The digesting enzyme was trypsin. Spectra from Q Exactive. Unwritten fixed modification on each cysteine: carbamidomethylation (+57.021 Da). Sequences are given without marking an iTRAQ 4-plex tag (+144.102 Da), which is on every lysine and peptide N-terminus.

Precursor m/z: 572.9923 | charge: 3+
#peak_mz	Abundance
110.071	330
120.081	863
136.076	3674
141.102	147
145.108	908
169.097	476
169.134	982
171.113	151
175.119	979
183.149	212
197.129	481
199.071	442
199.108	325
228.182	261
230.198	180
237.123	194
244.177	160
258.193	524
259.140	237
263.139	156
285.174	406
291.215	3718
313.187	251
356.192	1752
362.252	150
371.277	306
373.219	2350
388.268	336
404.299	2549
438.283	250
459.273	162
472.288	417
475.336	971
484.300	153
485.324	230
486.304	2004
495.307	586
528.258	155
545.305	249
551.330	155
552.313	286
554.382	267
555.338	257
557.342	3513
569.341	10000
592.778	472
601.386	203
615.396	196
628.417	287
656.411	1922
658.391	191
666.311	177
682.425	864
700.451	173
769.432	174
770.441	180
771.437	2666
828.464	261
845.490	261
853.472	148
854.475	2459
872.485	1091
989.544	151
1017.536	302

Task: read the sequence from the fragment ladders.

A precursor at m/z 572.9923 with charge 3+ means a neutral mass of 1715.955 Da.

y series, C-terminal residue first, counted from water plus a proton (19.018):
y1 175.119: +156.101 = R
y3 373.219: +198.100 = possibly P + T
y4 472.288: +99.069 = V
y5 569.341: +97.053 = P
y6 682.425: +113.084 = L/I
y7 845.490: +163.065 = Y
MH+ minus the last y ion: 871.47 = an open gap

b series (read from the N-terminus; start 1.007, a proton):
b1 258.193: +257.186 = L/I with the terminal +144.10
b2 371.277: +113.084 = L/I
b3 486.304: +115.027 = D
b4 557.342: +71.038 = A
b5 656.411: +99.069 = V
b6 771.437: +115.026 = D
b7 872.485: +101.048 = T

That gives LLDAVDTYLPV{198.100}R; these steps do not settle the rest. L = Leu or Ile.

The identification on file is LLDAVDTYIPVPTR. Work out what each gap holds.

PT accounts for the 198.100 gap (calc. 198.100).
The whole peptide comes to 1715.958 Da, against 1715.955 measured.

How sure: very high, 99%
Peak labels: 175.12 -> y1; 373.22 -> y3; 472.29 -> y4; 569.34 -> y5; 285.17 -> y5^2+; 682.43 -> y6; 845.49 -> y7; 258.19 -> b1; 371.28 -> b2; 486.30 -> b3; 557.34 -> b4; 656.41 -> b5; 771.44 -> b6; 872.49 -> b7; 259.14 -> y2-NH3; 356.19 -> y3-NH3; 551.33 -> y5-H2O; 552.31 -> y5-NH3; 828.46 -> y7-NH3; 854.48 -> b7-H2O; 1017.54 -> b8-H2O; 230.20 -> a1; 628.42 -> a5; 169.13 -> PV-CO internal; 171.11 -> AV internal; 197.13 -> PV internal; 199.11 -> PT internal; 136.08 -> Imm-Y; 145.11 -> cleaved tag